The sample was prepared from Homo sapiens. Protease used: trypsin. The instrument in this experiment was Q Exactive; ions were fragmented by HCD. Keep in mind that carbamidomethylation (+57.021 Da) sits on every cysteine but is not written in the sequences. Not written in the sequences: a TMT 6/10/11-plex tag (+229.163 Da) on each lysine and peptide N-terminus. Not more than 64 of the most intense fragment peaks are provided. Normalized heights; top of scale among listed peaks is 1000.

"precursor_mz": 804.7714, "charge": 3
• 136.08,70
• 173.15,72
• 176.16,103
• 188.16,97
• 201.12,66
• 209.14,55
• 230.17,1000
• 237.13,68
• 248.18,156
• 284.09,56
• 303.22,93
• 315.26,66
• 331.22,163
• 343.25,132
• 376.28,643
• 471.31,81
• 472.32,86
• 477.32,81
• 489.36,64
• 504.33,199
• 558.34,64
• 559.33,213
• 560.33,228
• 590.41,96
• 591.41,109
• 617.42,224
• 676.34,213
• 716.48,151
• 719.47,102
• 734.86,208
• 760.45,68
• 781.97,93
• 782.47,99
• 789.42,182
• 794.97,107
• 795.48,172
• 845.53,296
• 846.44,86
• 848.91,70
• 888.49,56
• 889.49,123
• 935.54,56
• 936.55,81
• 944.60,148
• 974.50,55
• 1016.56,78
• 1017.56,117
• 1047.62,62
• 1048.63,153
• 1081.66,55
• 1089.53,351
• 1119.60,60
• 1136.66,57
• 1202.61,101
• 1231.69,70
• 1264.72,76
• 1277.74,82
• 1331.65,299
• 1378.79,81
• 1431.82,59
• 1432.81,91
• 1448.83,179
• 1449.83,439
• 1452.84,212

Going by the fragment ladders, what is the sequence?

The precursor ion at m/z 804.7714 carries charge 3+, so its neutral mass is 2411.292 Da.

The y-ion series, read from the C-terminus, with a start of 19.018 (water plus a proton):
y1 376.28: +357.26 = K(+229.16)
y2 504.33: +128.05 = Q
y3 617.42: +113.09 = L/I
y4 716.48: +99.06 = V
y5 845.53: +129.05 = E
y6 944.60: +99.07 = V
y7 1081.66: +137.06 = H
What remains between the final y ion and the whole peptide (MH+)? 1330.64 = a stretch of undetermined residues

b series read N-terminus first; origin at a proton (1.007):
b1 331.22: +330.21 = T with the terminal +229.16
b? 676.34: +345.12 = a stretch of undetermined residues
b? 789.42: +113.08 = L/I
b? 846.44: +57.02 = G
b? 974.50: +128.06 = Q
b? 1089.53: +115.03 = D
b? 1202.61: +113.08 = L/I
b? 1331.65: +129.04 = E

Reading, N- to C-terminus: T{345.12}LGQDLEHVEVLQK (unresolved stretches are given as masses). Any L could be I.

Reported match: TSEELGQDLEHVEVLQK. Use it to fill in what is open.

SEE weighs 345.117, for the gap of 345.12.
Peptide mass: 2411.295 Da (calculated).

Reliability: high
Peak identities: y1 (376.28) | y2 (504.33) | y3 (617.42) | y4 (716.48) | y5 (845.53) | y6 (944.60) | y7 (1081.66) | b1 (331.22) | b4 (676.34) | b5 (789.42) | b6 (846.44) | b7 (974.50) | b8 (1089.53) | b9 (1202.61) | b10 (1331.65) | b11^2+ (734.86) | b13^2+ (848.91) | a1 (303.22) | whole tag (230.17)